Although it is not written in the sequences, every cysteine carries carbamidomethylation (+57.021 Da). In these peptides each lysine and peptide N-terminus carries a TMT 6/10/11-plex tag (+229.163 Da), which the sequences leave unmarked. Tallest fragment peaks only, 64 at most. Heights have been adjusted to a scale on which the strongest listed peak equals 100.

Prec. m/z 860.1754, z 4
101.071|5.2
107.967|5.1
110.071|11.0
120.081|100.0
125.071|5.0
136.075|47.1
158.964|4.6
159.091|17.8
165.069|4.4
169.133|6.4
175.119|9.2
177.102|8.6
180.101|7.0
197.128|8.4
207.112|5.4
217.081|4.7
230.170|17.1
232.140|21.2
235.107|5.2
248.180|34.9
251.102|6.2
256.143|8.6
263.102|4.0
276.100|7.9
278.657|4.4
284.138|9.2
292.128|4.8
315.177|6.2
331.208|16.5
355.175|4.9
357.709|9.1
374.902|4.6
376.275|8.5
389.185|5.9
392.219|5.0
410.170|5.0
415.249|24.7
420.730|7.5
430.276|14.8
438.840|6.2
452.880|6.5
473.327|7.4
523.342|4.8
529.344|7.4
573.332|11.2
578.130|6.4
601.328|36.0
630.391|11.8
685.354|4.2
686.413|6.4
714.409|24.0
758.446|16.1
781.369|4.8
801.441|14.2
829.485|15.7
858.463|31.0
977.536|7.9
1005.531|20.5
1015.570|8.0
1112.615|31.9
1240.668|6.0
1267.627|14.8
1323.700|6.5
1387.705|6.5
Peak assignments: 175.119 is y1 +R, 232.140 is y2 +G, 331.208 is y3 +V, 430.276 is y4 +V, 529.344 is y5 +V, 630.391 is y6 +T, 758.446 is y7 +Q, 829.485 is y8 +A, 1015.570 is y9 +W, 1112.615 is y10 +P, 1240.668 is y11 +Q, 1387.705 is y12 +M[Oxidation], 415.249 is b2 +GQ, 601.328 is b3 +W, 714.409 is b4 +L, 801.441 is b5 +S, 858.463 is b6 +G, 1005.531 is b7 +F, 1267.627 is b9 +FD, 685.354 is y12-H2O^2, 573.332 is a3, 686.413 is a4, 977.536 is a7, 207.112 is internal-SF-CO, 217.081 is internal-SE, 235.107 is internal-SF, 256.143 is internal-PW-CO, 263.102 is internal-FD, 276.100 is internal-M[Oxidation]Q, 284.138 is internal-PW, 292.128 is internal-SGF, 355.175 is internal-PWA, 389.185 is internal-IM[Oxidation]Q, 410.170 is internal-FFD, 101.071 is Imm-Q, 120.081 is Imm-F, 136.075 is Imm-Y, 159.091 is Imm-W, 230.170 is cleaved tag
ID: GQWLSGFFDYGSFSEIM[Oxidation]QPWAQTVVVGR (99%)
Elemental formula: C157[13C]4H230N37[15N]O44S
Precursor mass error: -0.8 ppm
Explained intensity: 76%
Backbone bonds with an ion: 19 of 27
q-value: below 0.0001
Protein match: Acetyl-CoA carboxylase 1 (Acaca, Q5SWU9)
Location: 1947-1974
Taxon: Mus musculus
Precursor neutral mass: 3436.672 Da
Order not shown by the fragments: G1-Q2, F8-D9, Y10-I16

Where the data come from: The sample material stems from Mus musculus. Experimental condition: material: CD4+ T cell blasts; extract: streptavidin affinity purification; mixed: p110δ-AviTag vs control pull-down, unstimulated vs TCR-stimulated. Cleaved with trypsin. The peptide ions were fragmented by HCD; the mass spectrometer was Q Exactive Plus.